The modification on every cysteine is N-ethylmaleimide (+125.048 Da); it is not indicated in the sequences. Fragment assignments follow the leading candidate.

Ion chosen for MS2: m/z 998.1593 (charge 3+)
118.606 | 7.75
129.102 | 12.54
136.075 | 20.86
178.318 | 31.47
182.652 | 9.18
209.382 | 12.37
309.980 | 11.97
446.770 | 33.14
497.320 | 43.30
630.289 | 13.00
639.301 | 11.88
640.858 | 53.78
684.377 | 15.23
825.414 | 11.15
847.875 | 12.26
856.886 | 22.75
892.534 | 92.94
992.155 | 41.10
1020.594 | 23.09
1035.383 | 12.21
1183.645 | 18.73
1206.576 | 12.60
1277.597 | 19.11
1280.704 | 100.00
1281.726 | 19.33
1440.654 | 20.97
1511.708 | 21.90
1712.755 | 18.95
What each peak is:
497.320: y(4)
892.534: y(8)
446.770: y(8)^2
1020.594: y(10)
1183.645: y(11)
1280.704: y(12)
640.858: y(12)^2
684.377: y(13)^2
825.414: b(7)
1206.576: b(10)
1277.597: b(11)
639.301: b(11)^2
1440.654: b(12)
1511.708: b(13)
1712.755: b(15)
856.886: b(15)^2
129.102: y(1)-H2O
630.289: b(11)-H2O^2
847.875: b(15)-H2O^2
992.155: precursor-H2O^3
136.075: imm Y
Suggested sequence: KPSQQQQMYSAYANSPYGAPQAVPRPK
Match probability: 90%
Elemental formula: C132H202N38O40S
Calculated monoisotopic mass: 2991.4661 Da
Share of listed intensity explained: 86%
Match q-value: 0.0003
Order not shown by the fragments: K1-Q7, M8-S10, G18-A19, P20-V23, P24-K27

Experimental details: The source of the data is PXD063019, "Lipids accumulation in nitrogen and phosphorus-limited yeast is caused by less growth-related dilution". Organisms in this study: Yarrowia lipolytica and Rhodotorula toruloides. The proteins underwent trypsin digestion. Ion dissociation was performed by HCD.